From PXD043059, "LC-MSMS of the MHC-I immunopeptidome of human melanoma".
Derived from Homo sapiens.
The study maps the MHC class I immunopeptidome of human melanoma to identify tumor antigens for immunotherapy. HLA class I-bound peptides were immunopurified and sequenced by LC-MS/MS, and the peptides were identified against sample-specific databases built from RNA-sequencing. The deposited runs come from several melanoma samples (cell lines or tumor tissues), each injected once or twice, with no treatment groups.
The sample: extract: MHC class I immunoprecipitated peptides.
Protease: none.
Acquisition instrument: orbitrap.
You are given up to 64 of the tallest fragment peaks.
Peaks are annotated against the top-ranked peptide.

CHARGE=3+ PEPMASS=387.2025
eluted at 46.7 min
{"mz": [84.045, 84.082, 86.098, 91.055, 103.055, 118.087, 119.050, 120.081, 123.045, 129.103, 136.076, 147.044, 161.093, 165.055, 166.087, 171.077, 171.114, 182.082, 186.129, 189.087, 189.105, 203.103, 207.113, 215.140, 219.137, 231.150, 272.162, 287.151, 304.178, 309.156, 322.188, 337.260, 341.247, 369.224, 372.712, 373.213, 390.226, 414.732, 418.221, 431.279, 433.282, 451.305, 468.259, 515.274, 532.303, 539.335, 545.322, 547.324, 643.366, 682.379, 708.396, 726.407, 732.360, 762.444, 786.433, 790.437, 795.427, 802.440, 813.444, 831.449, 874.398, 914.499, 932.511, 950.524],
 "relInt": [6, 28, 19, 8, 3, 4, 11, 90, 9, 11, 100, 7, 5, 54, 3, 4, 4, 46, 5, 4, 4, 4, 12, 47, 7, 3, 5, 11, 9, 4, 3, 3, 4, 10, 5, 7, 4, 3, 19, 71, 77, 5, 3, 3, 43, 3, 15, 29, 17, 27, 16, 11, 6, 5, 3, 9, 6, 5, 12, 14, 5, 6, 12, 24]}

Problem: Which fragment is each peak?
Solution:
84.082,imm K-NH3
120.081,imm F
136.076,imm Y
182.082,y1
287.151,b2-NH3
304.178,b2
322.188,b5^2
372.712,b6^2
390.226,a3
418.221,b3
515.274,b4
643.366,b5
726.407,b6-H2O
813.444,b7-H2O
831.449,b7

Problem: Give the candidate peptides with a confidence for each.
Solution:
  FRNPKTSFY - 99%

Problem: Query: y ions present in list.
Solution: y1.

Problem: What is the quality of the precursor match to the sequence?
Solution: The mass error is +3.0 ppm, as the calculated m/z is 387.2013.

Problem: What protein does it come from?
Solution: Glycogen debranching enzyme (AGL, P35573), residues 751 to 759.